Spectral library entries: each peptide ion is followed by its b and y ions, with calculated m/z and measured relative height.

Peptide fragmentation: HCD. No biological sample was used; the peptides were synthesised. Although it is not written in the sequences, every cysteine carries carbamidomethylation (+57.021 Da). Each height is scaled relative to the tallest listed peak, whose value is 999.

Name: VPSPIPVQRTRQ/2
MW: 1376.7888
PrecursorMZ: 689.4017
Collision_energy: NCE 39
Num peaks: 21
147.076 446 y1
197.128 624 b2
284.160 303 b3
303.178 71 y2
381.213 196 b4
404.225 107 y3
442.757 392 y7^2+
494.297 107 b5
499.299 36 y8^2+
547.825 535 y9^2+
560.326 54 y4
591.350 214 b6
616.367 178 b11^2+
639.867 999 y11^2+
688.385 36 y5
787.453 36 y6
884.506 428 y7
997.590 36 y8
1094.643 125 y9
1181.675 161 y10
1278.728 36 y11

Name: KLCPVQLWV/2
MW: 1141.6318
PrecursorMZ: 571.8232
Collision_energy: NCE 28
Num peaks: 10
118.086 90 y1
304.166 250 y2
363.702 110 b6^2+
402.217 100 b3
420.244 40 b7^2+
598.338 110 b5
726.397 330 b6
839.481 999 b7
1014.544 40 y8
1025.560 150 b8

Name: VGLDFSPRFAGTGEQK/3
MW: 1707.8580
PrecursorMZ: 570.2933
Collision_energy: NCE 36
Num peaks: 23
147.113 629 y1
157.097 490 b2
270.181 90 b3
275.171 400 y2
385.208 110 b4
404.214 20 y3
461.235 180 y4
545.788 300 b10^2+
562.283 80 y5
589.302 440 y11^2+
619.309 220 b6
662.836 979 y12^2+
690.342 100 y7
716.361 20 b7
720.349 769 y13^2+
776.891 240 y14^2+
805.402 999 y15^2+
837.410 110 y8
993.511 30 y9
1090.568 280 b10
1177.596 150 y11
1324.664 40 y12
1439.691 50 y13

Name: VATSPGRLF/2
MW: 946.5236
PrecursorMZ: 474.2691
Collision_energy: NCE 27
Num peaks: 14
166.086 110 y1
171.113 410 b2
272.160 100 b3
295.176 470 y5^2+
338.692 60 y6^2+
359.193 20 b4
389.216 20 y7^2+
391.730 90 b8^2+
492.293 50 y4
589.346 999 y5
676.378 450 y6
777.425 849 y7
782.452 30 b8
848.462 260 y8

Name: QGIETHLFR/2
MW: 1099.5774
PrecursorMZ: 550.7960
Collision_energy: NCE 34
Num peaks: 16
175.119 529 y1
186.087 250 b2
286.669 230 y4^2+
299.171 150 b3
322.187 529 y2
337.193 290 y5^2+
401.714 180 y6^2+
435.271 559 y3
458.256 100 y7^2+
486.767 120 y8^2+
572.330 699 y4
673.378 889 y5
802.421 999 y6
915.505 370 y7
926.473 30 b8
972.526 270 y8

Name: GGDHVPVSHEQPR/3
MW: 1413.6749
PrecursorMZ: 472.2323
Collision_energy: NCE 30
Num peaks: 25
115.050 43 b2
175.119 43 y1
272.172 152 y2
282.132 43 b6^2+
333.670 500 y5^2+
367.136 348 b4
375.182 22 b8^2+
377.186 369 y6^2+
400.230 282 y3
426.720 87 y7^2+
443.712 109 b9^2+
466.204 739 b5
475.246 999 y8^2+
508.233 87 b10^2+
524.780 282 y9^2+
529.273 803 y4
563.257 109 b6
572.263 43 b11^2+
593.310 22 y10^2+
662.326 109 b7
666.332 282 y5
749.358 130 b8
753.364 500 y6
852.432 87 y7
949.485 152 y8

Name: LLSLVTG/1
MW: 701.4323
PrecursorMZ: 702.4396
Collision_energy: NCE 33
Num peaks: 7
177.087 125 y2
227.175 624 b2
276.155 140 y3
314.207 999 b3
427.292 203 b4
526.360 62 b5
627.408 16 b6

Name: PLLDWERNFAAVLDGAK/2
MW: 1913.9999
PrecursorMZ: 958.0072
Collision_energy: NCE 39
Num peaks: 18
147.113 809 y1
211.144 669 b2
218.150 290 y2
275.171 999 y3
324.228 150 b3
390.198 420 y4
439.255 340 b4
503.282 290 y5
512.764 130 b8^2+
586.298 180 b9^2+
621.817 170 b10^2+
657.336 180 b11^2+
1024.521 160 b8
1242.627 220 b10
1313.664 280 b11
1412.732 140 b12
1476.759 90 y13
1640.843 240 b14

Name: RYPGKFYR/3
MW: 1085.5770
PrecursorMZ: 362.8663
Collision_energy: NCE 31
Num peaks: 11
175.119 340 y1
307.176 60 y4^2+
320.172 719 b2
338.182 460 y2
384.214 20 y6^2+
417.224 50 b3
474.246 470 b4
485.251 999 y3
602.341 130 b5
613.346 110 y4
670.367 190 y5